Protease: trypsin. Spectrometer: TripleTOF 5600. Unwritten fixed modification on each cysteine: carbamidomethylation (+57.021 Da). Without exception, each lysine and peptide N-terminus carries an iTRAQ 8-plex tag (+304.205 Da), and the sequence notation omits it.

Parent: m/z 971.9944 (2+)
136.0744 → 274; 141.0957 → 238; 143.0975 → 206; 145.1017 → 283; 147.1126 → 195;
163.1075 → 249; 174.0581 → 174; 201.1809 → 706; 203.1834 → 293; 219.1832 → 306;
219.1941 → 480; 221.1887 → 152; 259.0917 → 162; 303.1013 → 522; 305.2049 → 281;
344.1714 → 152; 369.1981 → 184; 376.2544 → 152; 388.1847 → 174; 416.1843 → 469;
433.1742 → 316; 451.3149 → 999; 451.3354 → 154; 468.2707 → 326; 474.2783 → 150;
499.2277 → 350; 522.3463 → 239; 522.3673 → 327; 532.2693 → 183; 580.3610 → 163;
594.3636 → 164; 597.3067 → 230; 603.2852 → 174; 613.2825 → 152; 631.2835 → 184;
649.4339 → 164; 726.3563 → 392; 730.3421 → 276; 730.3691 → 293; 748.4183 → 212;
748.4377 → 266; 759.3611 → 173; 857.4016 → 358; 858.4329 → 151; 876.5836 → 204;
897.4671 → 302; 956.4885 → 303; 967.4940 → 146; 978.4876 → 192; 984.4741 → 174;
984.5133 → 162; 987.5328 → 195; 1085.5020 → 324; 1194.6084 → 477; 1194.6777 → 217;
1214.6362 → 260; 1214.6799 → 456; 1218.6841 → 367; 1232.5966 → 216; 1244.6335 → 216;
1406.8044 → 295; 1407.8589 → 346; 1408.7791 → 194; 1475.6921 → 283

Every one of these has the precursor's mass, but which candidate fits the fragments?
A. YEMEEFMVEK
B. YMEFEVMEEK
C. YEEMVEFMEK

Final answer: C, YEEMVEFMEK. The matched b and y ions number 6 for A, 4 for B and 10 for C.

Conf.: high
What each peak is:
* 451.3149 = y1 +K
* 580.3610 = y2 +E
* 1475.6921 = y9
* 468.2707 = b1 +Y
* 597.3067 = b2 +E
* 726.3563 = b3 +E
* 857.4016 = b4 +M
* 956.4885 = b5 +V
* 1085.5020 = b6 +E
* 1232.5966 = b7 +F
* 136.0744 = imm. Y